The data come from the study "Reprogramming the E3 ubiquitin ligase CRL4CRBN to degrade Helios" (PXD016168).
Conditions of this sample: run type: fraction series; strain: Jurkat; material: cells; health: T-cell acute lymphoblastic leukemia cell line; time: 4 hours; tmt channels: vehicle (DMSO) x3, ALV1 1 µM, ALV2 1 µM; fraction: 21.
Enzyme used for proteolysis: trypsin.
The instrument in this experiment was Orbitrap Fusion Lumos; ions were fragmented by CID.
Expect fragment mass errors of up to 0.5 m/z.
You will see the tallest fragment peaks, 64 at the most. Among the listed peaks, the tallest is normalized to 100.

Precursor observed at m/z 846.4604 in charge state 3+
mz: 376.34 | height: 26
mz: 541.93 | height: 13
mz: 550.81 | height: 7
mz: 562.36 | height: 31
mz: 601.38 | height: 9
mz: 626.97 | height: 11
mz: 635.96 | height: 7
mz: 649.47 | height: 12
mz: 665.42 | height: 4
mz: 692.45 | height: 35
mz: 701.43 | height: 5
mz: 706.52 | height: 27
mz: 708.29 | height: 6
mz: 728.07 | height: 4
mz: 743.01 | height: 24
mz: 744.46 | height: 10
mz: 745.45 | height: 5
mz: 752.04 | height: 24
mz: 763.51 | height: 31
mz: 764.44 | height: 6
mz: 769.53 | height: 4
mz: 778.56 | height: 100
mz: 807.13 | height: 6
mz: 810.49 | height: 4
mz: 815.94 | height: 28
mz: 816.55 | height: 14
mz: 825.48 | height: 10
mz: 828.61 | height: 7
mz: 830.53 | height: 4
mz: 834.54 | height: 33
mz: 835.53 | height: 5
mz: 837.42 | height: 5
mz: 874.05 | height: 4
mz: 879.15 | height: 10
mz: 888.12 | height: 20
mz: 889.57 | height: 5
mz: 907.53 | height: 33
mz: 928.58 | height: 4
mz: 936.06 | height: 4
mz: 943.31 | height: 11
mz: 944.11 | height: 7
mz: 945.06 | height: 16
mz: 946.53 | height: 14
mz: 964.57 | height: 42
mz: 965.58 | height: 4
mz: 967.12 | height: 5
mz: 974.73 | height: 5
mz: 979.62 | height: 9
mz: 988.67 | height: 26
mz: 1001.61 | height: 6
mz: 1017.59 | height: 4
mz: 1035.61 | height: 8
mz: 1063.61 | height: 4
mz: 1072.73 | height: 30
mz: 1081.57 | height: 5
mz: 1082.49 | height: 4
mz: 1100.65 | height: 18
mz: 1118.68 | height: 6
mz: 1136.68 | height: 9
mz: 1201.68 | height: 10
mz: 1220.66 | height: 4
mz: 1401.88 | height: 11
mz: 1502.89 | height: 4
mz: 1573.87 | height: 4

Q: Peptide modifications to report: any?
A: Yes, it is modified: a TMT 6/10/11-plex tag on the N-terminus and a TMT 6/10/11-plex tag on K22.

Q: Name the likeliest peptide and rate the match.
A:
  [+229.1629]-AVDTQVGTVTSLTAGGSGGSWK[+229.1629]: confident, 99%

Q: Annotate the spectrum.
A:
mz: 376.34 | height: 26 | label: y1+
mz: 541.93 | height: 13 | label: unknown
mz: 550.81 | height: 7 | label: unknown
mz: 562.36 | height: 31 | label: y2+
mz: 601.38 | height: 9 | label: b10++
mz: 626.97 | height: 11 | label: unknown
mz: 635.96 | height: 7 | label: b11-H2O++
mz: 649.47 | height: 12 | label: y3+
mz: 665.42 | height: 4 | label: unknown
mz: 692.45 | height: 35 | label: b12-H2O++
mz: 701.43 | height: 5 | label: b12++
mz: 706.52 | height: 27 | label: y4+
mz: 708.29 | height: 6 | label: unknown
mz: 728.07 | height: 4 | label: unknown
mz: 743.01 | height: 24 | label: b13-H2O++
mz: 744.46 | height: 10 | label: b5+
mz: 745.45 | height: 5 | label: unknown
mz: 752.04 | height: 24 | label: b13++
mz: 763.51 | height: 31 | label: y5+
mz: 764.44 | height: 6 | label: y5+ isotope
mz: 769.53 | height: 4 | label: unknown
mz: 778.56 | height: 100 | label: b14-H2O++
mz: 807.13 | height: 6 | label: b15-H2O++
mz: 810.49 | height: 4 | label: y15-H2O++
mz: 815.94 | height: 28 | label: b15++
mz: 816.55 | height: 14 | label: unknown
mz: 825.48 | height: 10 | label: b6-H2O+
mz: 828.61 | height: 7 | label: unknown
mz: 830.53 | height: 4 | label: unknown
mz: 834.54 | height: 33 | label: unknown
mz: 835.53 | height: 5 | label: unknown
mz: 837.42 | height: 5 | label: unknown
mz: 874.05 | height: 4 | label: unknown
mz: 879.15 | height: 10 | label: b17-H2O++
mz: 888.12 | height: 20 | label: b17++
mz: 889.57 | height: 5 | label: y7-H2O+
mz: 907.53 | height: 33 | label: y7+
mz: 928.58 | height: 4 | label: unknown
mz: 936.06 | height: 4 | label: b19-H2O++
mz: 943.31 | height: 11 | label: unknown
mz: 944.11 | height: 7 | label: unknown
mz: 945.06 | height: 16 | label: b19++
mz: 946.53 | height: 14 | label: y8-H2O+
mz: 964.57 | height: 42 | label: y8+
mz: 965.58 | height: 4 | label: y8+ isotope
mz: 967.12 | height: 5 | label: unknown
mz: 974.73 | height: 5 | label: unknown
mz: 979.62 | height: 9 | label: b20-H2O++
mz: 988.67 | height: 26 | label: b20++
mz: 1001.61 | height: 6 | label: b8+
mz: 1017.59 | height: 4 | label: y9-H2O+
mz: 1035.61 | height: 8 | label: y9+
mz: 1063.61 | height: 4 | label: unknown
mz: 1072.73 | height: 30 | label: b21-H2O++ or a9+
mz: 1081.57 | height: 5 | label: b21++
mz: 1082.49 | height: 4 | label: unknown
mz: 1100.65 | height: 18 | label: b9+
mz: 1118.68 | height: 6 | label: y10-H2O+
mz: 1136.68 | height: 9 | label: y10+
mz: 1201.68 | height: 10 | label: b10+
mz: 1220.66 | height: 4 | label: unknown
mz: 1401.88 | height: 11 | label: b12+
mz: 1502.89 | height: 4 | label: b13+
mz: 1573.87 | height: 4 | label: b14+

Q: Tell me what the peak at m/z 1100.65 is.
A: The peak at m/z 1100.65 comes from b9+, that is, the first 9 residues (AVDTQVGTV), charge 1+.

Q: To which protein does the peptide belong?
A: Acylamino-acid-releasing enzyme (APEH, P13798), residues 390 to 411.

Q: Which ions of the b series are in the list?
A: b5, b8, b9, b10, b12, b13, b14, b15, b17, b19, b20 and b21.